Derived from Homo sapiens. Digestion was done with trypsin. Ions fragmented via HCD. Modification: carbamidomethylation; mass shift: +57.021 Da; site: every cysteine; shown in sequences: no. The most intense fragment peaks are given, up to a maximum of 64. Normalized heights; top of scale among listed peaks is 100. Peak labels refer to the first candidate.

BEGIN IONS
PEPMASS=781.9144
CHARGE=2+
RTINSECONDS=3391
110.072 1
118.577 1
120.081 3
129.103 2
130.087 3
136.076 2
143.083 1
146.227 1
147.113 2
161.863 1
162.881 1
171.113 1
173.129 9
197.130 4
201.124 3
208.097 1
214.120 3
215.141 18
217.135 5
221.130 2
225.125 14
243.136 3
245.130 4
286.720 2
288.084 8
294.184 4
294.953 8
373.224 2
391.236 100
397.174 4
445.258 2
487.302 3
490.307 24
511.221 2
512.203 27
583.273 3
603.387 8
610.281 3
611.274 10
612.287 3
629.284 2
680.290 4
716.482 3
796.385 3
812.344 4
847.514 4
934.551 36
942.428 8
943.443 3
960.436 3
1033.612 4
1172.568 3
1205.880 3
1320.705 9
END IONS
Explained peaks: 147.113 is y1 +K; 294.184 is y2 +F; 391.236 is y3 +P; 490.307 is y4 +V; 603.387 is y5 +L; 716.482 is y6 +I; 847.514 is y7 +M; 934.551 is y8 +S; 1033.612 is y9 +V; 1320.705 is y12 +GDN[+0.9840]; 243.136 is b2 +EL; 629.284 is b6; 960.436 is b9 +SMI; 1172.568 is b11 +LV; 129.103 is y1-18; 130.087 is y1-17; 373.224 is y3-18; 225.125 is b2-18; 397.174 is b4-18; 512.203 is b5-18; 611.274 is b6-18; 942.428 is b9-18; 215.141 is a2; 171.113 is internal LG; 197.130 is internal VP; 217.135 is internal PF-28; 245.130 is internal PF; 288.084 is internal GDN[+0.9840]; 120.081 is Imm-F
Putative peptide: ELGDN[+0.9840]VSMILVPFK, probability 99%
Modifications: deamidation on N5 | Elemental formula: C71H115N15O22S | Monoisotopic mass: 1561.8062 Da | Share of listed intensity explained: 82% | Backbone bonds with an ion: 10 of 13 | Neutral mass: 1561.814 Da